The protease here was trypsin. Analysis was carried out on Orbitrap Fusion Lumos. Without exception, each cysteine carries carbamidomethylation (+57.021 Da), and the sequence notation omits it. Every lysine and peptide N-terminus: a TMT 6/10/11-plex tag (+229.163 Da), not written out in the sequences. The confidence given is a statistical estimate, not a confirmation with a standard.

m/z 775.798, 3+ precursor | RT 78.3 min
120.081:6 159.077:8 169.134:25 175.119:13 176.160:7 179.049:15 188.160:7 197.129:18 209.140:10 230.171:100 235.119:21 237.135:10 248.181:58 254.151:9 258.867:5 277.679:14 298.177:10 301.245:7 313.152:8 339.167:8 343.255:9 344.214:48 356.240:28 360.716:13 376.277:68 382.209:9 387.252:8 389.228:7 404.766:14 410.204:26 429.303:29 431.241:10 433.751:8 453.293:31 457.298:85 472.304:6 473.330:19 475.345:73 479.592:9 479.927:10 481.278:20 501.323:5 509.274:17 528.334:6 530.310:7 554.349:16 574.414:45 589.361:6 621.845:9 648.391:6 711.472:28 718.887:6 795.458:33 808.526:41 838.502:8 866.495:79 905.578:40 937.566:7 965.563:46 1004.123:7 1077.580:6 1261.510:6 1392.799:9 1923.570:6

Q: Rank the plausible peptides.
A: NLPPSGAVPVTGTPPHVVK (prob. 99%)

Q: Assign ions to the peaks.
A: 159.077 internal TG | 169.134 internal VP-CO | 197.129 internal VP | 209.140 internal HV-CO | 230.171 whole tag | 235.119 internal PH | 237.135 internal HV | 298.177 internal PVT | 313.152 internal PSGA | 339.167 internal PPSG | 344.214 b1 | 356.240 y4 2+ | 376.277 y1 | 404.766 y5 2+ | 410.204 internal PPSGA | 429.303 a2 | 431.241 internal PPHV | 453.293 y6 2+ | 457.298 b2 | 475.345 y2 | 509.274 internal PPSGAV | 530.310 internal PPHVV | 554.349 b3 | 574.414 y3 | 711.472 y4 | 795.458 b6 | 808.526 y5 | 838.502 a7 | 866.495 b7 | 905.578 y6 | 937.566 a8 | 965.563 b8

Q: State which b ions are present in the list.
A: b1, b2, b3, b6, b7 and b8.

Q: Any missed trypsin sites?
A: No, none.

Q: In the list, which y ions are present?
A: y1, y2, y3, y4, y5 and y6.

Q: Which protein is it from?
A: Ras GTPase-activating protein-binding protein 1 (G3bp1, P97855), residues 256 to 274.